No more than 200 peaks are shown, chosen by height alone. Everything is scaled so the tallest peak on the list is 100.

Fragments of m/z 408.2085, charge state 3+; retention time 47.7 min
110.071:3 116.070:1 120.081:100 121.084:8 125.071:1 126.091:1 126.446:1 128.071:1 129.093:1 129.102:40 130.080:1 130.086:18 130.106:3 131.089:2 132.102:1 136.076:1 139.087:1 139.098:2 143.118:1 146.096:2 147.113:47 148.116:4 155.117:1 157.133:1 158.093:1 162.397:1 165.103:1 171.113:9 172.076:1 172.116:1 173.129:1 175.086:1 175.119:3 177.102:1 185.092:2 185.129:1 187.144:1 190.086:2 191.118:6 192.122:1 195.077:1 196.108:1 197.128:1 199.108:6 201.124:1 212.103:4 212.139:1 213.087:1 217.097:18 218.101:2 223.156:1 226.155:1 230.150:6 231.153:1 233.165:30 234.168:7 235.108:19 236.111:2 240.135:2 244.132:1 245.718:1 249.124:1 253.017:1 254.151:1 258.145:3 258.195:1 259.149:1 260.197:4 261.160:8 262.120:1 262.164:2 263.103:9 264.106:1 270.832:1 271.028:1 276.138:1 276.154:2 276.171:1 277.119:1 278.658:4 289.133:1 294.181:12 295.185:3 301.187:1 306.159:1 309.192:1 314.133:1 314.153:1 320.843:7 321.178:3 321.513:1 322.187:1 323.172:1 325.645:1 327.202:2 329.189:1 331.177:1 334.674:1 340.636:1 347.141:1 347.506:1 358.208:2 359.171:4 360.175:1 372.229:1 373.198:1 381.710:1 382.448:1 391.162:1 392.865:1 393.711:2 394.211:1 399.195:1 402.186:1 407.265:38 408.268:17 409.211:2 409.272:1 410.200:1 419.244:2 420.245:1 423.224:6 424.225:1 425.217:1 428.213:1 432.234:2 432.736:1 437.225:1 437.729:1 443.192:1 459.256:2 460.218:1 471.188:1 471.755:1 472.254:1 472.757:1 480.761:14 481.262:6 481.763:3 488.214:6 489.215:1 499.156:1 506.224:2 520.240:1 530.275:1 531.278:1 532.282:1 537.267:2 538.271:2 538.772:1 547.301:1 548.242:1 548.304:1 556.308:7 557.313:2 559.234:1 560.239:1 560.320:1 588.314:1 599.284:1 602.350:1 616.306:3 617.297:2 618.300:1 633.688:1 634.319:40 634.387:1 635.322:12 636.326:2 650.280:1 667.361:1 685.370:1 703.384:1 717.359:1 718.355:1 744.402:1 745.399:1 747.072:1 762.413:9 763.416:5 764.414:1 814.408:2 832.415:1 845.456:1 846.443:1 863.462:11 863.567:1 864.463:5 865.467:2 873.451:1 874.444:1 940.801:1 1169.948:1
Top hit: FDPTKPNFEK
Certainty: very strong, 99%
Modifications: none
Monoisotopic mass: 1221.6030 Da
Precursor error: +0.6 ppm
Residues whose order the peaks leave open: F1-D2
Fragment matches: 120.081 F immonium; 121.084 F immonium iso1; 129.102 y1-18; 130.086 y1-17; 130.106 y1-18 iso1; 131.089 y1-17 iso1; 147.113 y1; 148.116 y1 iso1; 171.113 PT-28 internal; 172.116 PT-28 internal iso1; 185.092 DP-28 internal; 199.108 PT internal; 212.103 PN internal; 212.139 TK-18 internal; 213.087 DP internal; 226.155 KP internal; 230.150 TK internal; 231.153 TK internal iso1; 235.108 a2; 236.111 a2 iso1; 249.124 FE-28 internal; 258.145 y2-18; 259.149 y2-18 iso1; 262.120 NF internal; 263.103 b2; 264.106 b2 iso1; 276.154 y2; 277.119 FE internal; 309.192 PTK-18 internal; 314.133 DPT internal; 320.843 y8(3+); 321.178 y8(3+) iso1; 321.513 y8(3+) iso2; 327.202 PTK internal; 334.674 b6-18(2+); 359.171 PNF internal; 360.175 PNF internal iso1; 373.198 y6-17(2+); 381.710 y6(2+); 391.162 NFE internal; 423.224 y3; 424.225 y3 iso1; 432.234 y7(2+); 432.736 y7(2+) iso1; 443.192 b4-18; 471.755 y8-18(2+); 472.254 y8-18(2+) iso1; 472.757 y8-18(2+) iso2; 480.761 y8(2+); 481.262 y8(2+) iso1; 481.763 y8(2+) iso2; 488.214 PNFE internal; 489.215 PNFE internal iso1; 520.240 y4-17; 537.267 y4; 538.271 y4 iso1; 616.306 y5-18; 617.297 y5-17; 618.300 y5-17 iso1; 634.319 y5; 635.322 y5 iso1; 636.326 y5 iso2; 685.370 PTKPNF internal; 744.402 y6-18; 745.399 y6-18 iso1; 762.413 y6; 763.416 y6 iso1; 764.414 y6 iso2; 845.456 y7-18; 846.443 y7-17; 863.462 y7; 864.463 y7 iso1; 865.467 y7 iso2

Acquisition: Proteins were cut into peptides with trypsin. Fragment spectra were generated by HCD and measured on Orbitrap Exploris 480.